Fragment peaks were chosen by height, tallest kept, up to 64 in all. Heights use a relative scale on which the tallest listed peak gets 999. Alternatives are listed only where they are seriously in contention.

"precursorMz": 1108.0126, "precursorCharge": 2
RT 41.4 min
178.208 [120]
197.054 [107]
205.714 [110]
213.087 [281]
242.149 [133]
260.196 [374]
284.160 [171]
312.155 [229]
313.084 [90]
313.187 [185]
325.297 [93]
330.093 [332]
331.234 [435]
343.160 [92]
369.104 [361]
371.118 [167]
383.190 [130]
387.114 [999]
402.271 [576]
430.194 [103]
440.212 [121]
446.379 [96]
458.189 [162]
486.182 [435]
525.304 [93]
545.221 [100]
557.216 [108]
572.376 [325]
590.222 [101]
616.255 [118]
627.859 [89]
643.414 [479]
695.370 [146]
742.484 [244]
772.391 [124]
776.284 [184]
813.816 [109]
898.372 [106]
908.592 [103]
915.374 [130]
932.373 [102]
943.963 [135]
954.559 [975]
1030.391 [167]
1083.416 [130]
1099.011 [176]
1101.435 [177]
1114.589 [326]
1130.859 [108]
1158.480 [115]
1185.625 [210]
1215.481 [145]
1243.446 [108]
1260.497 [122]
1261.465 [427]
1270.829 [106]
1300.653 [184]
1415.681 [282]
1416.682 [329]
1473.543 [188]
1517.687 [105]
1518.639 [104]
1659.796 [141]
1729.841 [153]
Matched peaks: b2-H2O 197.054 | int PD 213.087 | int AGL 242.149 | y2 260.196 | int PDV 312.155 | int AGLA 313.187 | b3 330.093 | y3 331.234 | int DGVA 343.160 | b4-H2O 369.104 | int PDVA 383.190 | b4 387.114 | y4 402.271 | int ADKD 430.194 | int PDVAG 440.212 | a5 458.189 | b5 486.182 | b6 557.216 | y6 572.376 | y7 643.414 | y8 742.484 | y15^2 772.391 | b16-NH3^2 813.816 | b18-H2O^2 898.372 | b9 915.374 | y10 954.559 | b10 1030.391 | b11-H2O 1083.416 | prec-H2O^2 1099.011 | b11 1101.435 | y11 1114.589 | y12 1185.625 | b12-H2O 1243.446 | b12 1261.465 | y13 1300.653 | y14 1415.681 | y14+i 1416.682 | b14 1473.543 | y17 1729.841
Best match: (+42.01)-DGDGVADKDDAC(+57.02)PDVAGLAALK
P(correct): 0.85
Explained intensity: 78%
Backbone bonds with an ion: 16 of 21
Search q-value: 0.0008
Taxon: Flavobacterium johnsoniae

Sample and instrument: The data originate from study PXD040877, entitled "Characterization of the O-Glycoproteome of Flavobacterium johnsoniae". Origin (species): Flavobacterium johnsoniae UW101. Recorded for this sample: strain: UW101; extract: SDS-PAGE gel bands, trypsin digest. The sample was digested using trypsin. Instrument for these spectra: Orbitrap Fusion Lumos.